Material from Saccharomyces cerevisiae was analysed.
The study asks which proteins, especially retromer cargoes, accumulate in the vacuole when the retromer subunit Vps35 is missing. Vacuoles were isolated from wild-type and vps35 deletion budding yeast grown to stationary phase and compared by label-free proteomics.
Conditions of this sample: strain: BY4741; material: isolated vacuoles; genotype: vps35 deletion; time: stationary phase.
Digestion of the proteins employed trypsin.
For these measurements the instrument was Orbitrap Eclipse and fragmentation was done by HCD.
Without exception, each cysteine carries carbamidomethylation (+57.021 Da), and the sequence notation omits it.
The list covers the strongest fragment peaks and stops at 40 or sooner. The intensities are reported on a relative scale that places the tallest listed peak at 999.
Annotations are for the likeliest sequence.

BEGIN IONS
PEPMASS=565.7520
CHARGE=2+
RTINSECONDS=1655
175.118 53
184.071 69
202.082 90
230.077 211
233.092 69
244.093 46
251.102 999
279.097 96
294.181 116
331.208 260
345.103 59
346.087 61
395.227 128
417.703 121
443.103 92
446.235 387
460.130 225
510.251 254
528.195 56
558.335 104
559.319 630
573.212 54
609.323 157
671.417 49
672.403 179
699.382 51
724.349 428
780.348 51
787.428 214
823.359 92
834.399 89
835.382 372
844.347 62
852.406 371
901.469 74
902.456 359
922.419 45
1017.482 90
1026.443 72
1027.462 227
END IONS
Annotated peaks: 294.181 (y2), 395.227 (y3), 510.251 (y4), 609.323 (y5), 724.349 (y6), 852.406 (y7), 279.097 (b2), 834.399 (y7-H2O), 835.382 (y7-NH3), 417.703 (y7-H2O 2+), 251.102 (a2), 244.093 (int. QD)
Possible peptides:
#1 DYQDVDTFK (near certain)
Modified residues: none
Share of listed intensity explained: 44%
Bonds covered: 6 of 8
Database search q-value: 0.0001
From protein: Target of rapamycin complex 1 subunit KOG1 (KOG1, P38873)
Protein's organism: Saccharomyces cerevisiae
Precursor neutral mass: 1129.489 Da
Looks chimeric with: NDDDIINGVR, 2+, precursor 565.77. Ions: 175.118 (y1), 230.077 (b2), 331.208 (y3), 345.103 (b3), 460.130 (b4), 558.335 (y5), 573.212 (b5), 671.417 (y6), 901.469 (y8)